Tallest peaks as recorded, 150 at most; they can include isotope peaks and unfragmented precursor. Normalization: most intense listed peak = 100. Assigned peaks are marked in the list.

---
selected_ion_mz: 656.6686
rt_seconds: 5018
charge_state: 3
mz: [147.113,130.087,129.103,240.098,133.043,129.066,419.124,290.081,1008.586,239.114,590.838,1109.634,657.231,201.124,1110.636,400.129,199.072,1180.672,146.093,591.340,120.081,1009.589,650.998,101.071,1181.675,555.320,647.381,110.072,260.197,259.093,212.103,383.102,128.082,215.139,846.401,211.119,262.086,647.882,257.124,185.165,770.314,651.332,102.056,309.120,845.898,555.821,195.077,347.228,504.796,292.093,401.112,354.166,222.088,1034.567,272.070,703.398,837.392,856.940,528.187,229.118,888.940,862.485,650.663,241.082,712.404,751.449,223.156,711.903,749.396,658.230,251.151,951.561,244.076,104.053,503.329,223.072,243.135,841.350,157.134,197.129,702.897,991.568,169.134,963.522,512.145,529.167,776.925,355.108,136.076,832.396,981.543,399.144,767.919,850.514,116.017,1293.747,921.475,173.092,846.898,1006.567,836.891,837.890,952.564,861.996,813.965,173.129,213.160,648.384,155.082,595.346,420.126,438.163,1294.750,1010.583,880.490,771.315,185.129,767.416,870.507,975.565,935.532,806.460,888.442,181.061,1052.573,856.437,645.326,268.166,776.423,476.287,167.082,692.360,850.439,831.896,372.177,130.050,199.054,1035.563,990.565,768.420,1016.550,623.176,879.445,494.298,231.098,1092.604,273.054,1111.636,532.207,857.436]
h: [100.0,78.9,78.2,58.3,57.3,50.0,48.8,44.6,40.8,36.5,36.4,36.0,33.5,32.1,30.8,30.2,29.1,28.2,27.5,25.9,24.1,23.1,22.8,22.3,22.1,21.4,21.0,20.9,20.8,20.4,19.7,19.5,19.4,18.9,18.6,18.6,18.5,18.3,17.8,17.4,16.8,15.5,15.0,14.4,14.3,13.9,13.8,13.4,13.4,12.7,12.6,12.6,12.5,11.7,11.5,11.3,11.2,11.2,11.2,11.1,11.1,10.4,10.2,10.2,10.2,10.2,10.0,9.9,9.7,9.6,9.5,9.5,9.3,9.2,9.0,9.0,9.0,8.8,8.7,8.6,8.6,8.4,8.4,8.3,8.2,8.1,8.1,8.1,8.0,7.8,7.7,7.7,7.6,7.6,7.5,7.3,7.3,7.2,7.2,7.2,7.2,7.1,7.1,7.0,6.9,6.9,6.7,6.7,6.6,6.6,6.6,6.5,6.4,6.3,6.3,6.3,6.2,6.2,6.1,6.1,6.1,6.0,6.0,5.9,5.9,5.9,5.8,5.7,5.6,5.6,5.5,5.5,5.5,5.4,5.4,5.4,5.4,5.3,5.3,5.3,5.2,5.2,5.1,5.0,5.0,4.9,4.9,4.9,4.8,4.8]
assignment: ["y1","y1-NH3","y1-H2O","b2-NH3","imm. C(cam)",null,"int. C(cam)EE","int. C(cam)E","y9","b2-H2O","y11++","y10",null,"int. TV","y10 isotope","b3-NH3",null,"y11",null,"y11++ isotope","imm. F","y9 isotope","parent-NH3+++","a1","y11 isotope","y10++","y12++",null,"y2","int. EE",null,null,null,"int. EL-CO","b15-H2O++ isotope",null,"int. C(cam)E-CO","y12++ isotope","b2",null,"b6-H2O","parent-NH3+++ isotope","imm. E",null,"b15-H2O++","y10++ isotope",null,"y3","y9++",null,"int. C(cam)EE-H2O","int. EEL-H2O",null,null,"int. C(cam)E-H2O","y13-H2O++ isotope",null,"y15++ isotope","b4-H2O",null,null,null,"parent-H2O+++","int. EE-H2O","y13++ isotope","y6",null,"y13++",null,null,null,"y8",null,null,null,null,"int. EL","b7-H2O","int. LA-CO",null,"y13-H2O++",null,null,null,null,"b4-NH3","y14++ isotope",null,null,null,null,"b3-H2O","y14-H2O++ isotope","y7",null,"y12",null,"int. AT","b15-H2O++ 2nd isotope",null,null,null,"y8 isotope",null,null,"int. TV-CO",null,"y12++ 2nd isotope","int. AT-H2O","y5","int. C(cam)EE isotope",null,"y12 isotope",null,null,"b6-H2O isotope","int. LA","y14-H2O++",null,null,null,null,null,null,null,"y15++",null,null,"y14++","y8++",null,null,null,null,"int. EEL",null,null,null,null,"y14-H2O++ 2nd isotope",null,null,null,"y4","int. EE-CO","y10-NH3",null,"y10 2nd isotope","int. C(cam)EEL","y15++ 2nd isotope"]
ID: QQC(cam)EELATGTVRTFSLK 0.99
Formula: C83H138N24O29S
Intensity explained: 68%
Cleavages seen: 15 of 16
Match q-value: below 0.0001
Precursor neutral mass: 1966.984 Da
Residues the ladder does not order: none

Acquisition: Species of origin: Mus musculus. Conditions of this sample: fraction: SAX fraction pH 11. Proteins were cut into peptides with trypsin. Ion dissociation was performed by HCD.